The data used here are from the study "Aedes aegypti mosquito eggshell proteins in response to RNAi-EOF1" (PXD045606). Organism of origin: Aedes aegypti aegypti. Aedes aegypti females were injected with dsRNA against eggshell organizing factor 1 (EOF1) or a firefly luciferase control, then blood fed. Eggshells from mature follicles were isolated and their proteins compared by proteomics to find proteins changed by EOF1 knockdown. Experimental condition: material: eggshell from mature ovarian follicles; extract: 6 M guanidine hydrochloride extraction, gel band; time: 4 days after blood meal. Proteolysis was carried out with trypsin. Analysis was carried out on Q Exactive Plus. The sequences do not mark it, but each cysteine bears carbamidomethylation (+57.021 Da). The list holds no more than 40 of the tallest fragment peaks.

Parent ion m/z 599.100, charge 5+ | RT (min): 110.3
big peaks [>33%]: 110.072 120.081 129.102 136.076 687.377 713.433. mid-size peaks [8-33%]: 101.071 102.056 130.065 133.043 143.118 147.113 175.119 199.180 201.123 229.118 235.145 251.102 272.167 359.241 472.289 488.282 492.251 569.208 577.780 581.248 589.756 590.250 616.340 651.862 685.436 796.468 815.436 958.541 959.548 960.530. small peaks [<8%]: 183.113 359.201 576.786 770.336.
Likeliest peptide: RTTLAGIICANADHKEDFYQAQEALR
Confidence: 90%
Theoretical neutral mass: 2990.4669 Da; Matched intensity: 53%; Bonds covered: 10 of 25; Measured neutral mass: 2990.464 Da
Peak assignments: immonium Y 136.076, immonium F 120.081, immonium H 110.072, b7 713.433, y6 687.377, y1 175.119, y4 488.282, y5 616.340, b4 472.289, immonium Q 101.071, a7 685.436, y3 359.241, immonium E 102.056, y7 815.436, immonium C(cam) 133.043, b5²⁺ 272.167, b3 359.201